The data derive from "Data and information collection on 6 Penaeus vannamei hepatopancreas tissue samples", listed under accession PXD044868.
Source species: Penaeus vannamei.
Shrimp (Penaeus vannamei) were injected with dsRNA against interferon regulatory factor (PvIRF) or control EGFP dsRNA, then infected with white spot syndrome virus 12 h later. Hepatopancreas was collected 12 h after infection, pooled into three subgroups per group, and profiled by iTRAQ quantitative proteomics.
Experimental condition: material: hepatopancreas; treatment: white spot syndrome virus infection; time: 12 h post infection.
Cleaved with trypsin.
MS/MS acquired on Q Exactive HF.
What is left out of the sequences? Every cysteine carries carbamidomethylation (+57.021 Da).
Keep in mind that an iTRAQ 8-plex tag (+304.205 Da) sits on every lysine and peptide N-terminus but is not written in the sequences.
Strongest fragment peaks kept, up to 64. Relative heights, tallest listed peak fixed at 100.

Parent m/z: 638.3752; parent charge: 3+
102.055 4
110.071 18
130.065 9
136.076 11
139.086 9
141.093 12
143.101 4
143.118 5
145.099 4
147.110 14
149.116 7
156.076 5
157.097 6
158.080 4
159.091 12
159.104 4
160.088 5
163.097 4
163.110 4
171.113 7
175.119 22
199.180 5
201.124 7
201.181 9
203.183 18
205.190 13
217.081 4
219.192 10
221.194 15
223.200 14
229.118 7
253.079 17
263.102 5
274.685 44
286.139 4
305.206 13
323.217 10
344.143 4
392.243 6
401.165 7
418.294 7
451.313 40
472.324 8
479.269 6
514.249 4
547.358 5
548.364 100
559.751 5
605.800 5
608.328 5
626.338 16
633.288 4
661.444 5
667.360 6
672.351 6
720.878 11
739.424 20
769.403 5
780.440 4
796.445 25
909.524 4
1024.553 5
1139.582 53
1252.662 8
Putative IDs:
1) SSFLGLDDIIPK (confidence 99%)
Mods: only the fixed ones
Monoisotopic mass: 1912.1131 Da
Share of listed intensity explained: 48%
Backbone bonds with an ion: 11 of 11
Protein match: MAM domain-containing protein (C7M84_015675, A0A423SPZ7)
Position in protein: 1527-1538
Measured neutral mass: 1912.104 Da
Order taken from the database: none
Identified fragments:
102.055 4 ?
110.071 18 ?
130.065 9 ?
136.076 11 ?
139.086 9 ?
141.093 12 ?
143.101 4 ?
143.118 5 ?
145.099 4 ?
147.110 14 ?
149.116 7 ?
156.076 5 ?
157.097 6 ?
158.080 4 ?
159.091 12 ?
159.104 4 ?
160.088 5 ?
163.097 4 ?
163.110 4 ?
171.113 7 ?
175.119 22 ?
199.180 5 ?
201.124 7 ?
201.181 9 ?
203.183 18 ?
205.190 13 ?
217.081 4 ?
219.192 10 ?
221.194 15 ?
223.200 14 ?
229.118 7 LD internal
253.079 17 ?
263.102 5 ?
274.685 44 y2++
286.139 4 ?
305.206 13 ?
323.217 10 ?
344.143 4 LDD internal
392.243 6 b1
401.165 7 GLDD internal
418.294 7 ?
451.313 40 y1
472.324 8 ?
479.269 6 b2
514.249 4 ?
547.358 5 ?
548.364 100 y2
559.751 5 ?
605.800 5 ?
608.328 5 b3-H2O
626.338 16 b3
633.288 4 ?
661.444 5 y3
667.360 6 ?
672.351 6 ?
720.878 11 ?
739.424 20 b4
769.403 5 ?
780.440 4 ?
796.445 25 b5
909.524 4 b6
1024.553 5 b7
1139.582 53 b8
1252.662 8 b9